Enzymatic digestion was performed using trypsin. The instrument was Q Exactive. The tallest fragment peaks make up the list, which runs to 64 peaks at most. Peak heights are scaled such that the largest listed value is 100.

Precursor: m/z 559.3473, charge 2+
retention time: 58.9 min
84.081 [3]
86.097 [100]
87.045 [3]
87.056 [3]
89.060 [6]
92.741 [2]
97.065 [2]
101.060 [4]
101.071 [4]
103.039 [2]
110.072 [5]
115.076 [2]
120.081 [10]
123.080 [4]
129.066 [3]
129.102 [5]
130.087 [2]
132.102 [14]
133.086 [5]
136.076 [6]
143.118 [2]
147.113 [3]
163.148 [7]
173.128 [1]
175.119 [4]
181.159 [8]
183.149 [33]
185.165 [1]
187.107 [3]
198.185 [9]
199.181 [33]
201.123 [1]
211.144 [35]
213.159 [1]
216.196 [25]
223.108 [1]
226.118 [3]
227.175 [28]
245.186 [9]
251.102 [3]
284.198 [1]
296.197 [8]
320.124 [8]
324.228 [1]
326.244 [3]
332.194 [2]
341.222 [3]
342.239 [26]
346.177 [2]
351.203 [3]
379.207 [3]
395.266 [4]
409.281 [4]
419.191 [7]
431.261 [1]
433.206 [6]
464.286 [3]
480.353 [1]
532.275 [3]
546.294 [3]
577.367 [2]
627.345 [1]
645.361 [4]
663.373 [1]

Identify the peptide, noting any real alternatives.
1. LIVSYSIPLL (0.98)

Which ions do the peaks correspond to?
y1	132.102
y2	245.186
y3	342.239
b2	227.175
b3	326.244
b6	663.373
y3-H2O	324.228
b4-H2O	395.266
b6-H2O	645.361
a2	199.181
int SI-CO	173.128
int IP-CO	183.149
int IV-CO	185.165
int VS	187.107
int SI	201.123
int IP	211.144
int IV	213.159
int SY-CO	223.108
int SY	251.102
imm(L/I)	86.097
imm(Y)	136.076

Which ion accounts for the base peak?
The m/z 86.097 peak is imm(L/I), meaning the immonium ion of leucine or isoleucine.